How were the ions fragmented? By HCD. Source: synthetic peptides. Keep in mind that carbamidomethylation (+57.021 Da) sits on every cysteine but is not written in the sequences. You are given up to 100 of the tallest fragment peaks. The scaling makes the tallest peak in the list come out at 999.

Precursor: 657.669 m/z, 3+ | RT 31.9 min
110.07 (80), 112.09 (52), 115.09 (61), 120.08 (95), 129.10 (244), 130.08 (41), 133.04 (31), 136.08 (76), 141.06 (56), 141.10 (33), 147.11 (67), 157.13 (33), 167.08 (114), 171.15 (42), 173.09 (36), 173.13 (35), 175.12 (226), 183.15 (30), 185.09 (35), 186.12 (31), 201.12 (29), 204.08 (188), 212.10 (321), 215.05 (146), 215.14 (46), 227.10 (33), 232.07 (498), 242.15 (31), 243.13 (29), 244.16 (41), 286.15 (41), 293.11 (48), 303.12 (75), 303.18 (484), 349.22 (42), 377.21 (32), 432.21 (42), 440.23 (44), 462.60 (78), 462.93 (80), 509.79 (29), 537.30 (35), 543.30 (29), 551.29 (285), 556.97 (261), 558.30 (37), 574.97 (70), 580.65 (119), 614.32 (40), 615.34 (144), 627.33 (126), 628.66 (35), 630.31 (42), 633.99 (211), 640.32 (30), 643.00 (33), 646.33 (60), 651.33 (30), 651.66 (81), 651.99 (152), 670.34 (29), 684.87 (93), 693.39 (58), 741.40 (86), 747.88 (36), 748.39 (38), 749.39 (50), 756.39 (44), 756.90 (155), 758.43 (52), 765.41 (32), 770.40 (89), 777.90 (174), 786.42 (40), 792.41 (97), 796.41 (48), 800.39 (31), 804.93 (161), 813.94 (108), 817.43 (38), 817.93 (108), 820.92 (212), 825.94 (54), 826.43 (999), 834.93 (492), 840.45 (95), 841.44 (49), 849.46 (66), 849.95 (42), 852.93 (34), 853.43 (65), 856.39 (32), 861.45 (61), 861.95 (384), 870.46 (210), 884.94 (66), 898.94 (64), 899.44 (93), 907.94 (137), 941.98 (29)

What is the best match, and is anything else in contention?
* ACAPGERPNFLGIREQR, confident

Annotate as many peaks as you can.
112.09: imm. R-NH3
120.08: imm. F
133.04: imm. C(cam)
175.12: y1
204.08: a2
212.10: internal PN
232.07: b2
286.15: y2-NH3
303.12: b3
303.18: y2
432.21: y3
440.23: internal PGER
509.79: y8^2
556.97: y14^3
558.30: y9-NH3^2
580.65: y15^3
615.34: y10^2
633.99: y16^3
651.66: precursor-H2O^3
651.99: precursor-NH3^3
684.87: y11-NH3^2
693.39: y11^2
741.40: y6-NH3
749.39: y12-NH3^2
758.43: y6
770.40: b14^2
777.90: y13-NH3^2
786.42: y13^2
825.94: y14-H2O^2
826.43: y14-NH3^2
861.45: y15-H2O^2
861.95: y15-NH3^2
870.46: y15^2
898.94: b16^2
899.44: b16^2 M+1
941.98: y16-NH3^2